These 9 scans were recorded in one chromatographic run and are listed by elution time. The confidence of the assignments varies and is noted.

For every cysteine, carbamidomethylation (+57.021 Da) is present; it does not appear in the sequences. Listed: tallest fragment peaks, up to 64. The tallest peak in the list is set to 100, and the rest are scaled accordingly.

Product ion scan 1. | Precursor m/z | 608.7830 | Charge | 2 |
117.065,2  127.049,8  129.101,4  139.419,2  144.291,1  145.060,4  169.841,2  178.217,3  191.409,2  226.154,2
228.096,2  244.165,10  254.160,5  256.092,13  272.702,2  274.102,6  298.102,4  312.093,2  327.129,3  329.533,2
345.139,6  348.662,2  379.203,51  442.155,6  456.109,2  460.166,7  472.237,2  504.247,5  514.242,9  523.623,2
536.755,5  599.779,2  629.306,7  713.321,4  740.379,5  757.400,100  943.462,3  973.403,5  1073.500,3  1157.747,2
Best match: GSEADPRPM(+31.99)PK
Confidence in the match: 0.90
Could also be: none found
Molecular formula: C49H81N15O19S
Monoisotopic mass: 1215.5554 Da
Protein: NADH dehydrogenase subunit G (nuoG, A5FKK1)
Residues: 57-67
Neutral mass: 1215.551 Da
Marked peaks: 757.400 is y6 | 379.203 is y6²⁺ | 256.092 is b3-H2O | 244.165 is y2 | 514.242 is internal-PRPM(+31.99) | 127.049 is b2-H2O | 460.166 is b5 | 274.102 is b3 | 345.139 is b4 | 442.155 is b5-H2O | 973.403 is b9 | 504.247 is y4 | 740.379 is y6-NH3 | 536.755 is y9²⁺ | 254.160 is internal-PR | 129.101 is y1-H2O | 145.060 is b2 | 713.321 is b7 | 943.462 is y8 | 327.129 is b4-H2O | 599.779 is precursor-H2O²⁺ | 472.237 is y8²⁺ | 226.154 is y2-H2O | 117.065 is a2

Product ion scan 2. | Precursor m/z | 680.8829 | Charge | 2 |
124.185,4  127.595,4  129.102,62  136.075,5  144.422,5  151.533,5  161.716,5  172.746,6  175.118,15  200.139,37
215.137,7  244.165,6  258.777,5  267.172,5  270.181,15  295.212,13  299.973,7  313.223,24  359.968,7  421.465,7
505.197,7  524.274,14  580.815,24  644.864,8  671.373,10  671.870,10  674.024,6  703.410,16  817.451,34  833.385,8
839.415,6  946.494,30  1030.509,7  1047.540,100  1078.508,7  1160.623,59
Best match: AKITENGKLTER as its M+1 isotope
Confidence in the match: 0.99
Could also be: none found
Molecular formula: C57H102N18O20
Monoisotopic mass: 1358.7518 Da
Protein: Saccharopine dehydrogenase [NAD(+), L-lysine-forming] (Fjoh_4787, A5FAH7)
Residues: 378-389
Neutral mass: 1359.751 Da (M+1 peak)
Marked peaks: 1047.540 is y9 | 1160.623 is y10 | 200.139 is b2 | 817.451 is y7 | 946.494 is y8 | 313.223 is b3 | 580.815 is y10²⁺ | 703.410 is y6 | 175.118 is y1 | 524.274 is y9²⁺ | 295.212 is b3-H2O | 671.870 is precursor-NH3²⁺ | 671.373 is precursor-H2O²⁺ | 644.864 is y11²⁺ | 1030.509 is y9-NH3 | 215.137 is internal-IT

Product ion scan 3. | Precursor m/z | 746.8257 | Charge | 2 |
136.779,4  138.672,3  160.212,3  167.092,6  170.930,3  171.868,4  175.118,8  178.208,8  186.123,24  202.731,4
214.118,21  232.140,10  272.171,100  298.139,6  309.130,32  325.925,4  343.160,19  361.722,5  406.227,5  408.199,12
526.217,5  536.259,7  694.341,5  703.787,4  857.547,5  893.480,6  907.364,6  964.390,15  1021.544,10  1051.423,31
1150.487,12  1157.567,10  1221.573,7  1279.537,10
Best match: NVEVSGPYM(+15.99)H(+15.99)DGR
Confidence in the match: 0.40
Could also be: NVEVSGP(+15.99)YM(+15.99)HDGR (prob. 0.35)
Neutral mass: 1491.637 Da
Marked peaks (top candidate): 1051.423 is y9 | 186.123 is a2 | 214.118 is b2 | 343.160 is b3 | 964.390 is y8 | 1150.487 is y10 | 1279.537 is y11 | 232.140 is y2 | 175.118 is y1 | 907.364 is y7 | 526.217 is y9²⁺

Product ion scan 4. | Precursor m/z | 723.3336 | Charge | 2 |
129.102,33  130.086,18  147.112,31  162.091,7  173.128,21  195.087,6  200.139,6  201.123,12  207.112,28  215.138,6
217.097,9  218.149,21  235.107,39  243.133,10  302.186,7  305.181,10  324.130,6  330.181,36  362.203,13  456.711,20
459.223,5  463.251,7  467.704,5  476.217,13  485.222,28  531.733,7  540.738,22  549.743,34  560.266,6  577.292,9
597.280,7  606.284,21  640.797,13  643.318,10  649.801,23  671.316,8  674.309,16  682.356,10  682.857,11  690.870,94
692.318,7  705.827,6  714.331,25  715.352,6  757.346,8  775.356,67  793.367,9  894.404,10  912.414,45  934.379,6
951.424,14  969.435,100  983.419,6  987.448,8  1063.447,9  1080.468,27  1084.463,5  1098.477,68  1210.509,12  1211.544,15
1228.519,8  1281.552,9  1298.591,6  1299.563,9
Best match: unassigned
Neutral mass: 1444.653 Da

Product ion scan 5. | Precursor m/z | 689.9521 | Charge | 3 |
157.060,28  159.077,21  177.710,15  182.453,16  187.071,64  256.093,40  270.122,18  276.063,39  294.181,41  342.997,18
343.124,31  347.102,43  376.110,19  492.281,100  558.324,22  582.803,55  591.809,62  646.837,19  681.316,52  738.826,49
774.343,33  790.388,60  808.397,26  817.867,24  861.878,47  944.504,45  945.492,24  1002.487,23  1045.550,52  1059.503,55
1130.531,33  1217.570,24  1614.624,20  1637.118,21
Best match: ADCSSADGSSAGGHW(+15.99)NPTFK
Confidence in the match: 0.70
Could also be: none found
Neutral mass: 2066.834 Da
Marked peaks: 492.281 is y4 | 187.071 is b2 | 790.388 is y6-H2O | 1059.503 is y9 | 681.316 is y13²⁺ | 738.826 is y14²⁺ | 347.102 is b3 | 294.181 is y2 | 276.063 is internal-DC | 1130.531 is y10 | 774.343 is y15²⁺ | 808.397 is y6 | 817.867 is y16²⁺ | 1217.570 is y11 | 1002.487 is y8 | 159.077 is a2

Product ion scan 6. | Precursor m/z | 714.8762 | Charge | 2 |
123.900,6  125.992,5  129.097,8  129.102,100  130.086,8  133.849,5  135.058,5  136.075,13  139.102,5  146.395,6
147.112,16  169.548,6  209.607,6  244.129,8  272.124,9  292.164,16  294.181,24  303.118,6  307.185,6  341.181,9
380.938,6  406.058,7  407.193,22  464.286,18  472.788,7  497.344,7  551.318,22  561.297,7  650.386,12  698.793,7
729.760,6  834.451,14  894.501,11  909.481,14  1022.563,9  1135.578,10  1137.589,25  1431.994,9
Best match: YKDIGW(+15.99)VSGIFK
Confidence in the match: 0.75
Could also be: none found
Neutral mass: 1427.738 Da
Marked peaks: 129.102 is y1-H2O | 1137.589 is y10 | 294.181 is y2 | 407.193 is b3 | 551.318 is y5 | 464.286 is y4 | 147.112 is y1 | 292.164 is b2 | 909.481 is y8 | 834.451 is y7-H2O | 136.075 is imm Y | 650.386 is y6 | 1135.578 is b10 | 1022.563 is y9 | 244.129 is internal-KD | 130.086 is y1-NH3

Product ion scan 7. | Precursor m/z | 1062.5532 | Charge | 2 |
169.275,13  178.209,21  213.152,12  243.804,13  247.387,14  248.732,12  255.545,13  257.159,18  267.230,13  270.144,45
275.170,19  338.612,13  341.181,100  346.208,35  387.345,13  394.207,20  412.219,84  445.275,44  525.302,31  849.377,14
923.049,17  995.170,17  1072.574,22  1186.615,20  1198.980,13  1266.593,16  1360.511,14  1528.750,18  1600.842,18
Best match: (+42.01)-LNAALADVQNAQQNSVVAQK
Confidence in the match: 0.85
Could also be: none found
Molecular formula: C89H150N28O32
Monoisotopic mass: 2123.0971 Da
Protein: Secretion protein HlyD family protein (Fjoh_1354, A5FK85)
Residues: 95-114
Neutral mass: 2123.092 Da
Marked peaks: 341.181 is b3 | 412.219 is b4 | 270.144 is b2 | 445.275 is y4 | 346.208 is y3 | 525.302 is b5 | 1072.574 is y10 | 1186.615 is y11 | 394.207 is b4-H2O | 275.170 is y2 | 257.159 is y2-H2O

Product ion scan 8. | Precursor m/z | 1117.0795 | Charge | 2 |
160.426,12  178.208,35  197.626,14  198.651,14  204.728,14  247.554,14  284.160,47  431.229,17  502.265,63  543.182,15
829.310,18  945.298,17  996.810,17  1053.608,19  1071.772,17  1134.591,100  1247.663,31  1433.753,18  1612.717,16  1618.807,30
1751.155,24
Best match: (+42.01)-AVAFAIADGQLPSNTGAGYVIR
Confidence in the match: 0.40
Could also be: none found
Neutral mass: 2232.144 Da
Marked peaks: 1134.591 is y11 | 502.265 is b5 | 284.160 is b3 | 1247.663 is y12 | 1618.807 is y16 | 431.229 is b4

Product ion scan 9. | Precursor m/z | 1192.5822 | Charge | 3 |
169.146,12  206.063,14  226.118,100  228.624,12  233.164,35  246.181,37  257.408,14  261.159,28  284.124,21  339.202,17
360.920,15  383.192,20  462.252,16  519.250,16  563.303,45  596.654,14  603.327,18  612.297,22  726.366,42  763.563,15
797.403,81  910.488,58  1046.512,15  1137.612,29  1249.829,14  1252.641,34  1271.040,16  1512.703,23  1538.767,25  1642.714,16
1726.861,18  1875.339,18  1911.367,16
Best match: LFEENN(+0.98)KAVMTSFPQLSTGDIDNIIAYTSEVK
Confidence in the match: 0.50
Could also be: LFEEN(+0.98)NKAVMTSFPQLSTGDIDNIIAYTSEVK (prob. 0.40)
Protein: Cytochrome c, class I (Fjoh_1634, A5FJF1)
Residues: 112-143
Neutral mass: 3574.725 Da
Marked peaks (top candidate): 226.118 is internal-PQ | 797.403 is y7 | 910.488 is y8 | 563.303 is y5 | 726.366 is y6 | 246.181 is y2 | 233.164 is a2 | 1252.641 is y11 | 1137.612 is y10 | 261.159 is b2 | 1512.703 is b13 | 339.202 is internal-PQL | 519.250 is b4 | 462.252 is y4 | 1046.512 is b9

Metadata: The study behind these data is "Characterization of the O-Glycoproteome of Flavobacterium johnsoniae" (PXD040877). Sampled organism(s): Flavobacterium johnsoniae UW101. Experimental condition: strain: UW101; extract: SDS-PAGE gel bands, trypsin digest. Digested with trypsin. Mass spectrometer used: Orbitrap Fusion Lumos.